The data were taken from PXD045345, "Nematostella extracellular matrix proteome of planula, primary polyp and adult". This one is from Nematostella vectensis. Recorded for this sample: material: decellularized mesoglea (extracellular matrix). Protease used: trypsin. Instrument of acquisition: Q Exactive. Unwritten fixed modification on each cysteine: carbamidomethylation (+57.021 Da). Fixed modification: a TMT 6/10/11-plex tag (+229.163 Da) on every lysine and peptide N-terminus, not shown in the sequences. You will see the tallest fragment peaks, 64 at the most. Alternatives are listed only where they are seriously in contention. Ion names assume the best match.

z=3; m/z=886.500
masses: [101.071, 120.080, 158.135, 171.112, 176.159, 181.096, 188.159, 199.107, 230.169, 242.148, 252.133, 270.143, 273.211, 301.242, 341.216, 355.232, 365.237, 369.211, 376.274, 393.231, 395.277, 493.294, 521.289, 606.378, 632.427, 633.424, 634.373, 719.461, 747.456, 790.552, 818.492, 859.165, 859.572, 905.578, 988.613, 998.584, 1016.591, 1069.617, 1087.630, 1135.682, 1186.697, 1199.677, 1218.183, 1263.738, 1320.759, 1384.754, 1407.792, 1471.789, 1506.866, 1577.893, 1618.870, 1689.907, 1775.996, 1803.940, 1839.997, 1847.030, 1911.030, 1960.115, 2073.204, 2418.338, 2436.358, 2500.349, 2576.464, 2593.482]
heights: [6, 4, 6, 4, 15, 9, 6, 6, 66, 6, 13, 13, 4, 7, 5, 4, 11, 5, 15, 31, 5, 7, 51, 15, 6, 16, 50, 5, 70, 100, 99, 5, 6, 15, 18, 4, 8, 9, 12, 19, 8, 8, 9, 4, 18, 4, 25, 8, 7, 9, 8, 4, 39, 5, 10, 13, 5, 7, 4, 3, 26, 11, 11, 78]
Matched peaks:
790.552 y3
818.492 b5
747.456 b4
230.169 whole tag
521.289 b2
634.373 b3
1775.996 y13-CH4SO
393.231 b1
1407.792 y9-CH4SO
1135.682 y6-CH4SO
988.613 y5-CH4SO
1320.759 y8-CH4SO
376.274 y1
606.378 a3
905.578 y4
1847.030 y14-CH4SO
270.143 internal APT
252.133 internal APT-H2O
1087.630 b8
365.237 a1
1839.997 y13
1069.617 b8-H2O
181.096 internal PT-H2O
1577.893 y11-CH4SO
1471.789 y9
1186.697 b9
1016.591 b7
1199.677 y6
493.294 a2
1506.866 y10-CH4SO
1960.115 y15-CH4SO
199.107 internal PT
101.071 imm. Q
242.148 internal QI
1911.030 y14
719.461 a4
369.211 internal PTAV
1803.940 b15-CH4SO
1384.754 y8
1263.738 y7-CH4SO
171.112 internal AV
998.584 b7-H2O
120.080 imm. F
355.232 internal QIL
2073.204 y16-CH4SO
Proposed peptide: YQILAPTAVSGQFM(ox)DGKK, probability 99%
Formula: C112[13C]12H200N25[15N]3O33S
Intensity explained: 79%
From protein: Myosin motor domain-containing protein (NEMVEDRAFT_v1g60683, A7RUF8)
Location: 5-22
Taxon: Nematostella vectensis